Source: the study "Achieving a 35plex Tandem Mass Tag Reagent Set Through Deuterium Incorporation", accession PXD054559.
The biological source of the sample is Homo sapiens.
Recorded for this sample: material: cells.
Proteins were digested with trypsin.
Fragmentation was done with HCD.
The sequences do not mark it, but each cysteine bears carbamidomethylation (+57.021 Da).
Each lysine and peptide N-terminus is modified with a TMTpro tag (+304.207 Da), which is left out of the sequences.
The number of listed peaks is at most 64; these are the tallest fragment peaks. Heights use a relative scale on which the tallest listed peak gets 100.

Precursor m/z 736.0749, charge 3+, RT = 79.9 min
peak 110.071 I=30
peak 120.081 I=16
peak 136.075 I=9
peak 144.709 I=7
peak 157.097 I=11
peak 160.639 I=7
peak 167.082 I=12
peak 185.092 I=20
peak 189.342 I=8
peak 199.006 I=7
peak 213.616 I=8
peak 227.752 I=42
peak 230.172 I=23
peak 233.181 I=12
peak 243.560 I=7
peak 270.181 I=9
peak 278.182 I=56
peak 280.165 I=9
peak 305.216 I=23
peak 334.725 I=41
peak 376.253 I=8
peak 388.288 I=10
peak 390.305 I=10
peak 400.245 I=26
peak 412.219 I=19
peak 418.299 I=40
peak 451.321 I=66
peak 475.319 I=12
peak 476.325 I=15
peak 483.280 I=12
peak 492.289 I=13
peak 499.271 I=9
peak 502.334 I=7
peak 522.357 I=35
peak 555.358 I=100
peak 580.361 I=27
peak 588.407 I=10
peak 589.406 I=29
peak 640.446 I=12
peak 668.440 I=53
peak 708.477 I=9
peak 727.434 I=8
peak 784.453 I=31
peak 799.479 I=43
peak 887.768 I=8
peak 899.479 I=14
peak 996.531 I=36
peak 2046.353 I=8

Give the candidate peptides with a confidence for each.
IHIMPSLNPDGFEK
Reliability: very strong, 99%
Could also be: none found

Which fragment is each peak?
ion	m/z
b2	555.36
y1	451.32
b2²⁺	278.18
b3	668.44
b4	799.48
b3²⁺	334.73
b1	418.30
y6	996.53
y4	784.45
imm. H	110.07
y2	580.36
b4²⁺	400.25
tag ion	305.22
int(PS)	185.09
int(PSLN)	412.22
imm. F	120.08
y5	899.48
b6²⁺	492.29
a3	640.45
b6-H2O²⁺	483.28
int(PS-H2O)	167.08
int(PS-CO)	157.10
a1	390.31
y3	727.43

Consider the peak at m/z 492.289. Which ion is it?
Assignment for m/z 492.289: b6²⁺, i.e. the first 6 residues (IHIMPS), charge 2+.

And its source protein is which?
Carboxypeptidase E (CPE, P16870), residues 151 to 164.

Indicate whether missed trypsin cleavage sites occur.
No site was missed.

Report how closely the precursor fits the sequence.
With a calculated m/z of 736.0777, the error comes to -3.8 ppm.